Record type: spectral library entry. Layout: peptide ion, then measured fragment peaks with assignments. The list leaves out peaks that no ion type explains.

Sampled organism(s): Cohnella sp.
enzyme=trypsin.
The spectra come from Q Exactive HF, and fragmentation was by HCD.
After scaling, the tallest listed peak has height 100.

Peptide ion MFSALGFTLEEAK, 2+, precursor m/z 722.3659
102.055	10 imm. E
104.053	32 imm. M
120.081	24 imm. F
129.102	20 y1-H2O
130.087	11 y1-NH3
147.113	22 y1
201.124	28 y2-NH3
251.122	100 a2
254.151	10 int. SAL-H2O
272.161	18 int. SAL
279.116	39 b2
288.135	10 int. FSA-H2O
306.145	10 int. FSA
348.140	23 b3-H2O
366.149	19 b3
419.174	18 b4-H2O
476.234	12 y4
690.364	16 y6
837.438	18 y7
894.458	80 y8
1007.548	37 y9
1078.577	19 y10
1165.611	47 y11
Match confidence: almost certain

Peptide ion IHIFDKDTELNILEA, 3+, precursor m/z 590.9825
102.056	34 imm. E
110.072	8 imm. H
120.081	35 imm. F
201.087	100 y2-H2O
219.097	20 y2
251.151	43 b2
364.235	22 b3
550.273	11 b9++
598.304	6 b10-NH3++
606.818	16 b10++
626.326	5 b5
655.326	40 b11-NH3++
663.839	55 b11++
711.874	10 b12-NH3++
720.381	28 b12++
1212.629	6 b10
1326.661	7 b11
1327.675	8 b11 iso1
Match confidence: almost certain